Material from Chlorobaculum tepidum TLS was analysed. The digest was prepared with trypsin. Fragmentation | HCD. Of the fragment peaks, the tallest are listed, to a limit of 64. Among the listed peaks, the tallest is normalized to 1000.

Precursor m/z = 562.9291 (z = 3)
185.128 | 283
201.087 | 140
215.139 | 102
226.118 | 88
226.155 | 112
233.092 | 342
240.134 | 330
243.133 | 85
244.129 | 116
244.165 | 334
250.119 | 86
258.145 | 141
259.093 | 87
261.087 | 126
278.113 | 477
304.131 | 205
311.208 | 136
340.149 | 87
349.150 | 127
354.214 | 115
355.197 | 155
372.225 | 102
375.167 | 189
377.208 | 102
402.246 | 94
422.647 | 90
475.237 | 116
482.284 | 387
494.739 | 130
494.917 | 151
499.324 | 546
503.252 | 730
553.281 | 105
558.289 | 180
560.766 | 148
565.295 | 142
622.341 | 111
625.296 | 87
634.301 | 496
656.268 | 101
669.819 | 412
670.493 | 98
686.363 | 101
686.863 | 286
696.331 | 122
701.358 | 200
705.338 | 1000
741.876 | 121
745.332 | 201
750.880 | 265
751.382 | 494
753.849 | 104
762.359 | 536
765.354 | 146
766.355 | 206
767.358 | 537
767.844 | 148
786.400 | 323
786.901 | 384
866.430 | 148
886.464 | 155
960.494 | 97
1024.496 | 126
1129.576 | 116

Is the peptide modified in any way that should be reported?
Negative.

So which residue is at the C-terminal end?
R (arginine).

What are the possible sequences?
YNAAFDHDRDGHIR, probability 99%

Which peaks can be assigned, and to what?
482.284 y4, 377.208 y6++, 503.252 y8++, 560.766 y9++, 634.301 y10++, 669.819 y11++, 705.338 y12++, 762.359 y13++, 278.113 b2, 349.150 b3, 494.739 y8-NH3++, 625.296 y10-H2O++, 696.331 y12-H2O++, 753.849 y13-NH3++, 261.087 b2-NH3, 250.119 a2